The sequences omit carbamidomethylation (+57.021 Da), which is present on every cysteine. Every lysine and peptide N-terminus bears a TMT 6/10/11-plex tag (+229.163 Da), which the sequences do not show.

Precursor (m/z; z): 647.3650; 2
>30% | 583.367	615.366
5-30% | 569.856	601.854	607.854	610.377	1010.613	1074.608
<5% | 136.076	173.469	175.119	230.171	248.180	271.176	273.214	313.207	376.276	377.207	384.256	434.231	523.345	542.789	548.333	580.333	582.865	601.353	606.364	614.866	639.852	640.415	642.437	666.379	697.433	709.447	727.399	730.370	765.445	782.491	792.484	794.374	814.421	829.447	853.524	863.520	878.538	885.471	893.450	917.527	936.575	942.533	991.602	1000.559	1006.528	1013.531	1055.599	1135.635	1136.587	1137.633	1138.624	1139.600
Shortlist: {"M(ox)AGM(ox)AAVLLR": 0.90}
Molecular formula: C52[13C]4H101N14[15N]O15S2; Theoretical neutral mass: 1292.7148 Da; Intensity explained: 37%; Bond coverage: 6 of 9; Precursor neutral mass: 1292.715 Da; Residues whose order the peaks leave open: A2-M4
Interpreted peaks: 175.119 -> y1, 230.171 -> cleaved tag, 271.176 -> y2-NH3, 313.207 -> y6-NH3 2+, 377.207 -> b1, 384.256 -> y3-NH3, 615.366 -> parent-CH4SO 2+, 642.437 -> y6, 782.491 -> y8-CH4SO, 794.374 -> b6, 829.447 -> y8-NH3, 853.524 -> y9-CH4SO, 893.450 -> b7, 917.527 -> y9, 942.533 -> b8-CH4SO, 1006.528 -> b8

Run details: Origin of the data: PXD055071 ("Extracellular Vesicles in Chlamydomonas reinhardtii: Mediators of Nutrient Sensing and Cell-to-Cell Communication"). The sample originates from Chlamydomonas reinhardtii. Sample details: material: extracellular vesicles from culture medium. The sample was digested using trypsin. Instrument and fragmentation method: Orbitrap Fusion, HCD.